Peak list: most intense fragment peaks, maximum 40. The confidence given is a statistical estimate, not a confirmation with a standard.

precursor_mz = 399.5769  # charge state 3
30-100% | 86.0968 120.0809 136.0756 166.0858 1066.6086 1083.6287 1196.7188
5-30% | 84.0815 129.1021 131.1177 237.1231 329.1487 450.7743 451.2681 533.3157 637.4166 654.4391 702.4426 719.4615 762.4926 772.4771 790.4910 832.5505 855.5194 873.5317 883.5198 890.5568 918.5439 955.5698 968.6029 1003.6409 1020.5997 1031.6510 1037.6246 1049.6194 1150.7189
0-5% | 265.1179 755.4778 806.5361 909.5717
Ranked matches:
1) IQKRLKTYF (0.98)
Bonds covered: 4 of 8 | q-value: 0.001 | Protein's organism: Homo sapiens | Precursor neutral mass: 1195.709 Da | Residues the ladder does not order: K3-T7
Peak annotations: immonium K-17 = 84.0815 | immonium L/I = 86.0968 | immonium F = 120.0809 | immonium Y = 136.0756 | y_1 = 166.0858 | int TY-28 = 237.1231 | int TY = 265.1179 | y_2 = 329.1487 | y_8-18(2+) = 533.3157 | y_7 = 955.5698 | y_8-17 = 1066.6086 | y_8 = 1083.6287 | precursor = 1196.7188

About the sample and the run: Sample source (organism): Homo sapiens. Conditions of this sample: extract: MHC class I immunoprecipitated peptides. The analysis was done without digesting the sample with a protease. Acquisition was done on orbitrap.